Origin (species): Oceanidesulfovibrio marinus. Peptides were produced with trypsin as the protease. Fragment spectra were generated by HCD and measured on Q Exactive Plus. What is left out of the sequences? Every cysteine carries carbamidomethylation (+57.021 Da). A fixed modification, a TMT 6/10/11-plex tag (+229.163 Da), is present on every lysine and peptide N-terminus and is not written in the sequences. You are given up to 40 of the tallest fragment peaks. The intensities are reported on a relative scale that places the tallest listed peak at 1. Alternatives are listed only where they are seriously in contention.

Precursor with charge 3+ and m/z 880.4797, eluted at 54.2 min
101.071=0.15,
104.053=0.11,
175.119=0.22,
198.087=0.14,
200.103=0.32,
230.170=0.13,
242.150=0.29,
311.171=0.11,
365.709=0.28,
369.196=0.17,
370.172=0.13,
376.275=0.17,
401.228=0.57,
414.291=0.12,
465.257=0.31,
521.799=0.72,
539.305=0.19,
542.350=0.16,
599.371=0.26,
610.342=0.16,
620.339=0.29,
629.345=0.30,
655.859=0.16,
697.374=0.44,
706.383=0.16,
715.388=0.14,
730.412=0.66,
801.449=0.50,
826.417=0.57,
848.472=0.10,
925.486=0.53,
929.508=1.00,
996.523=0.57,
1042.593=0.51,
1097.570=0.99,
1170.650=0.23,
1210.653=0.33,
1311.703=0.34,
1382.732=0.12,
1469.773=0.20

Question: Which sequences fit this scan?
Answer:
1. LAQGMAQLQSATITAVESAGLGHR (prob. 99%)

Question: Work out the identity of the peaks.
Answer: imm(Q) 101.07; imm(M) 104.05; y1 175.12; internal AQ 200.10; cleaved tag 230.17; internal QL 242.15; y3 369.20; b2 414.29; y4-NH3 465.26; y5 539.31; b3 542.35; b4 599.37; y6 610.34; y7 697.37; b5 730.41; b6 801.45; y8 826.42; y9 925.49; b7 929.51; y10 996.52; b8 1042.59; y11 1097.57; b9 1170.65; y12 1210.65; y13 1311.70; y14 1382.73; y15 1469.77

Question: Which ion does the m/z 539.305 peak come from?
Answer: Peak at m/z 539.305, assigned y5: the last 5 residues (GLGHR), charge 1+.

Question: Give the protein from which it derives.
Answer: 3-dehydroquinate synthase II family protein (E8L03_13390, A0ABX6NH31), residues 139 to 162 (shared; other genes: 1).